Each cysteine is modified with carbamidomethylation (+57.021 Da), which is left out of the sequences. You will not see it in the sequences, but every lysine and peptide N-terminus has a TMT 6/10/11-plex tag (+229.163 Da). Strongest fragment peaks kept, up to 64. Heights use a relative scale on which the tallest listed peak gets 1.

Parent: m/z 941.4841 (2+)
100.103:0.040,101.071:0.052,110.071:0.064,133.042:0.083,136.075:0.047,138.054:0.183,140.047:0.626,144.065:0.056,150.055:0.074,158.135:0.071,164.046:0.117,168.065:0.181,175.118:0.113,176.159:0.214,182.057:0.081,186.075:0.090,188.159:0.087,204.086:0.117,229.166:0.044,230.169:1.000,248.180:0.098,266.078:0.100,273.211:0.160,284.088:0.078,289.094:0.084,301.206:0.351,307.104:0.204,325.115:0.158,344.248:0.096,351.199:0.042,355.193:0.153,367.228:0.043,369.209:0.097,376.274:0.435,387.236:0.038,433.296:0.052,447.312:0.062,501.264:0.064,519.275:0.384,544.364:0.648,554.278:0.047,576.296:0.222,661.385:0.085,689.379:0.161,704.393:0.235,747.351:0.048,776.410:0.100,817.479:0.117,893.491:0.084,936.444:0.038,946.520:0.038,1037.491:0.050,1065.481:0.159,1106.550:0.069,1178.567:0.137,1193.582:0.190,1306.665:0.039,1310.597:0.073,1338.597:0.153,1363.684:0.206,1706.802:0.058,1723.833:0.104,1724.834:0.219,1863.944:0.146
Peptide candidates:
  AW(+31.99)GISCELCPAK - 90%
Mods: dioxidation on W2; Formula: C76[13C]8H134N18[15N]2O24S2; Calculated mass: 1880.9530 Da; Precursor error: +0.3 ppm; Intensity explained: 56%; Backbone bonds with an ion: 11 of 11; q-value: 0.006; Protein match: Uncharacterized protein (NEMVEDRAFT_v1g212, A7SBZ1); Residues: 607-618; Protein's organism: Nematostella vectensis
Peak identities: y1 376.274 | y2 447.312 | y3 544.364 | y4 704.393 | y5 817.479 | y6 946.520 | y7 1106.550 | y8 1193.582 | y9 1306.665 | y10 1363.684 | b1 301.206 | b2 519.275 | b3 576.296 | b4 689.379 | b5 776.410 | b6 936.444 | b7 1065.481 | b8 1178.567 | b9 1338.597 | b2-18 501.264 | a1 273.211 | a4 661.385 | a7 1037.491 | a9 1310.597 | immonium C(cam) 133.042 | intact tag 230.169

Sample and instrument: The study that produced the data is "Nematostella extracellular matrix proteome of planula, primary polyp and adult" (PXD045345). The biological source of the sample is Nematostella vectensis. Sample details: material: decellularized mesoglea (extracellular matrix). The peptides come from proteins digested with trypsin. Instrument for these spectra: Q Exactive.